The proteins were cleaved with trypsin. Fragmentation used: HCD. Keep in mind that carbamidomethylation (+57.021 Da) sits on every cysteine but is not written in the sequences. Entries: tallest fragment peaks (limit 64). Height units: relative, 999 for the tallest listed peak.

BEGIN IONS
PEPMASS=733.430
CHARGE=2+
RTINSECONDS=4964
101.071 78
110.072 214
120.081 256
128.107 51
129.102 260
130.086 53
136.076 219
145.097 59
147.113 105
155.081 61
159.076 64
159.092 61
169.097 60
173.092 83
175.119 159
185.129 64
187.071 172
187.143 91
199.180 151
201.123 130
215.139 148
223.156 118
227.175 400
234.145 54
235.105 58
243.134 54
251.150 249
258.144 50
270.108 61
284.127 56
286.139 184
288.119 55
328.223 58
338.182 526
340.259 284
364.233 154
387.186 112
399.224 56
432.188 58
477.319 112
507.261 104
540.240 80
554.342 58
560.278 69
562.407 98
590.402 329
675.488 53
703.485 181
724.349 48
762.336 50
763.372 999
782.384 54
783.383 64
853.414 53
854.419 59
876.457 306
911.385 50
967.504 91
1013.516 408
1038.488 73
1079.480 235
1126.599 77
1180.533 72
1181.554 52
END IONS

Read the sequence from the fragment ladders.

The neutral mass calculated from the precursor m/z 733.430 and charge 2+ is 1464.845 Da.

y ladder from the C-terminus, baseline water + proton = 19.018:
y1 175.119: +156.101 = R
y2 338.182: +163.063 = Y
y(n) 763.372: +425.190 = an unassigned stretch
y(n) 876.457: +113.085 = L/I
y(n) 1013.516: +137.059 = H
y(n) 1126.599: +113.083 = L/I
From: last y ion; to: whole peptide (MH+); difference: 339.25 = an unassigned stretch

b ladder from the N-terminus, baseline proton = 1.007:
b2 227.175: +226.168 = possibly L/I + L/I
b3 340.259: +113.084 = L/I
b5 590.402: +250.143 = tentatively H + L/I, order unknown
b6 703.485: +113.083 = L/I

These steps get as far as (226.168 Da)LLHL(425.190 Da)YR, leaving the gaps open. Leu and Ile weigh the same, so both are written L.

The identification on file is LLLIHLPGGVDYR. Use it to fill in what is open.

Gap 226.168 -> LL (226.168)
Gap 425.190 -> PGGVD (425.191)
Calculated mass 1464.845 Da; observed 1464.845 Da.

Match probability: 0.99
Peaks accounted for: immonium H (110.072), immonium Y (136.076), internal PG (155.081), y1 (175.119), a2 (199.180), internal IH-CO (223.156), b2 (227.175), internal IH (251.150), y2 (338.182), b3 (340.259), internal LIH (364.233), internal LLIH (477.319), y9++ (507.261), a5 (562.407), b5 (590.402), a6 (675.488), b6 (703.485), y7 (763.372), y8 (876.457), y9 (1013.516), y10 (1126.599)